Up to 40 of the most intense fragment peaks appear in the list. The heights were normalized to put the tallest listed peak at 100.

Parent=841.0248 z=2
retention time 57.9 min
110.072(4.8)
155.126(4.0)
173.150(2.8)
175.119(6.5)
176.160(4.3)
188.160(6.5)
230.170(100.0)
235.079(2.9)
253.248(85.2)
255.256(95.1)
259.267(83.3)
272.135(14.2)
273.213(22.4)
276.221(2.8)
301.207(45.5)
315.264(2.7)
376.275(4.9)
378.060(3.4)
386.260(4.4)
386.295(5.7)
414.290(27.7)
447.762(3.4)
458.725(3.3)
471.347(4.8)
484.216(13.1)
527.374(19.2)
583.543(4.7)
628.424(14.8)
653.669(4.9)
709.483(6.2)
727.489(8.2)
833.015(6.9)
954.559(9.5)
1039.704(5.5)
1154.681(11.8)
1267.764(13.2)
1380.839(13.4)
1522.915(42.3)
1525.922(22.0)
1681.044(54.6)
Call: [TMT6plex]-ALISLFK[TMT6plex]FQR
Confidence: probable
Not ruled out: none
Formula: C75[13C]8H135N17[15N]2O17
Calculated monoisotopic mass: 1680.0492 Da
Error: -8.4 ppm
Bonds covered: 5 of 9
Protein match: Nuclear condensin complex subunit 3 C-terminal domain-containing protein (KIW84_053538, A0A9D5ADE6)
Protein positions: 57-66
Species: Pisum sativum
Peak annotations: y1 = 175.119, cleaved tag = 230.170, a1 = 273.213, b1 = 301.207, a2 = 386.295, b2 = 414.290, b3 = 527.374, b5-H2O = 709.483, b5 = 727.489, y5 = 954.559, y7 = 1154.681, y8 = 1267.764, y9 = 1380.839, p = 1681.044

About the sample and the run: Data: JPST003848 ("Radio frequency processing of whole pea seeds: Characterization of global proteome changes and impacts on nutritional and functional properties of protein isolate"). Sample source (organism): Lathyrus oleraceus subsp. oleraceus. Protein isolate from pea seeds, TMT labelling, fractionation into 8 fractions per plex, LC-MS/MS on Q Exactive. Experimental condition: material: seed protein isolate. The peptides result from digestion with trypsin. For these measurements the instrument was Q Exactive.